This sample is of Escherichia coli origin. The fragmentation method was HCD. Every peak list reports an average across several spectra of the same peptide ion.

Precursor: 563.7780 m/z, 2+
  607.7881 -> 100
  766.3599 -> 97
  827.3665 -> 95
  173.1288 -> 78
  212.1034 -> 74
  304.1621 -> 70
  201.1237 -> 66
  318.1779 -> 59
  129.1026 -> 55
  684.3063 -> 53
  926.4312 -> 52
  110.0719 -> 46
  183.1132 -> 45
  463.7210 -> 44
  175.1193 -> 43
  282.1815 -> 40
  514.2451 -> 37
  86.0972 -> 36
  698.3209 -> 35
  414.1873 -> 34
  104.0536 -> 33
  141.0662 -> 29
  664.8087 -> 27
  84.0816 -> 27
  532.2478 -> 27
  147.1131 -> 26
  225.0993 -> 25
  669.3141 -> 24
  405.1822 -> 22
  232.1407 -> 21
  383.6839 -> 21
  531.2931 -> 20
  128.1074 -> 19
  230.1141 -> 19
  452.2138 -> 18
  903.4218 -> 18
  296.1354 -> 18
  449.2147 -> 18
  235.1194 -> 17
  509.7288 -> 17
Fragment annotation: H immonium (110.0719) | a2+ (173.1288) | y1+ (175.1193) | b2-H2O+ (183.1132) | b2+ (201.1237) | b3-H2O+ (282.1815) | y2+ (304.1621) | y7-H2O++ (405.1822) | y7++ (414.1873) | y8++ (463.7210) | y9++ (514.2451) | y6+ (684.3063) | y7+ (827.3665) | y8+ (926.4312)
Candidate: VTVE(me)GHADER
Match confidence: uncertain
Other contenders: VTVEGHAD(me)ER, outside chance; VTVEGHADE(me)R, outside chance
Same sequence; the site is what is uncertain.
Protein's organism: Escherichia coli